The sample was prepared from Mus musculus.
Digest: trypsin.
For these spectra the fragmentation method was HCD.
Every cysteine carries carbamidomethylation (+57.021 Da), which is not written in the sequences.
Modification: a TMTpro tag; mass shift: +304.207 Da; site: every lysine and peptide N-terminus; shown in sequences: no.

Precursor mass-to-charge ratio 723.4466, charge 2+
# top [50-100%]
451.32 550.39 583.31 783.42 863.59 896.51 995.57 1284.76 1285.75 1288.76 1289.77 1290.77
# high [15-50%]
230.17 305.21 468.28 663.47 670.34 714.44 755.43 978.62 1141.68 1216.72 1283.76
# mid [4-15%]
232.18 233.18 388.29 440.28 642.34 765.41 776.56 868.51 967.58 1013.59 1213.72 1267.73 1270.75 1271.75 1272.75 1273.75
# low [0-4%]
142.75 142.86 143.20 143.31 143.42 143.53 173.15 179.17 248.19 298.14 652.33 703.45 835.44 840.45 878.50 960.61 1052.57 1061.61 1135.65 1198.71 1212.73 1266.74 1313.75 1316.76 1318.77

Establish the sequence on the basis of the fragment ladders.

The precursor at m/z 723.4466, charge 2+, has a neutral mass of 1444.879 Da.

y ions read from the C-terminal end; the starting point is water plus a proton (19.018):
y1 451.32: +432.30 = K(+304.21)
y2 550.39: +99.07 = V
y3 663.47: +113.08 = L/I
y4 776.56: +113.09 = L/I
y5 863.59: +87.03 = S
y6 978.62: +115.03 = D
Difference between MH+ and the last y ion: 467.27 = Y with the terminal +304.21

Beginning at a proton (1.007), read the b ions from the N-terminus:
b1 468.28: +467.27 = Y with the terminal +304.21
b2 583.31: +115.03 = D
b3 670.34: +87.03 = S
b4 783.42: +113.08 = L/I
b5 896.51: +113.09 = L/I
b6 995.57: +99.06 = V
From the end of the b ladder to the whole peptide (MH+, less water): 432.31 = K(+304.21)

The peptide in the match is YDSLLVK, at 1444.879 Da by calculation. The masses do not tell L from I, so that choice is not read from the ladders.

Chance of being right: 0.99
Assigned peaks: 305.21 intact tag, 440.28 a1, 451.32 y1, 468.28 b1, 550.39 y2, 583.31 b2, 642.34 a3, 652.33 b3-H2O, 663.47 y3, 670.34 b3, 714.44 parent-H2O(2+), 755.43 a4, 765.41 b4-H2O, 776.56 y4, 783.42 b4, 863.59 y5, 868.51 a5, 878.50 b5-H2O, 896.51 b5, 960.61 y6-H2O, 967.58 a6, 978.62 y6, 995.57 b6